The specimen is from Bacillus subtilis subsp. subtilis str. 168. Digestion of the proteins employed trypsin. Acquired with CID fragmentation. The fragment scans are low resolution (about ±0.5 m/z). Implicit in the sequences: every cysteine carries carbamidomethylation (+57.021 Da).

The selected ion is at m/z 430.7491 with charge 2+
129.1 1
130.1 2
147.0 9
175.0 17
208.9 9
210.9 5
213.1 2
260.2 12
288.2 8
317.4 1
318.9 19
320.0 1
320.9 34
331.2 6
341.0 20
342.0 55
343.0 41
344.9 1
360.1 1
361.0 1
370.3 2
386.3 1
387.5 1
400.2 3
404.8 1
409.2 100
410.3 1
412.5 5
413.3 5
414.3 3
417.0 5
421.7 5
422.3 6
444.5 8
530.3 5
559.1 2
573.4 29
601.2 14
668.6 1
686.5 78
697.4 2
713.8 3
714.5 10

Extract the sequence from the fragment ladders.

Charge 2+ and m/z 430.7491 put the neutral mass of the precursor at 859.484 Da.

We read the y series from the C-terminus, starting from water plus a proton (19.018):
y 331.2: +312.2 = maybe R + R
y 444.5: +113.3 = L/I
y 573.4: +128.9 = E
y 686.5: +113.1 = L/I
Between the last y ion and the whole peptide (MH+): 174.0 = maybe S + S

For the b series, read from the N-terminus and start from a proton (1.007):
b 175.0: +174.0 = maybe S + S
b 288.2: +113.2 = L/I
b 417.0: +128.8 = E
b 530.3: +113.3 = L/I
b 601.2: +70.9 = A
b 714.5: +113.3 = L/I
From the last b ion up to MH+ less water: 128.0 = K/Q

The steps fix [174.0 Da]LELAL(K/Q), where a mass stands for residues that they leave open. L is written for L/I.

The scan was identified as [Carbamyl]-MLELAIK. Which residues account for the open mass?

[Carbamyl]-M accounts for the 174.0 gap (calc. 174.046).
Whole peptide: calculated 859.484 Da, measured 859.484.

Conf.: 90%
Fragment assignments: {"147.0": "y1 or a1", "175.0": "b1", "260.2": "y2 or a2", "288.2": "b2", "331.2": "y3", "400.2": "b3-NH3", "417.0": "b3", "444.5": "y4", "530.3": "b4", "573.4": "y5", "601.2": "b5", "686.5": "y6", "714.5": "b6"}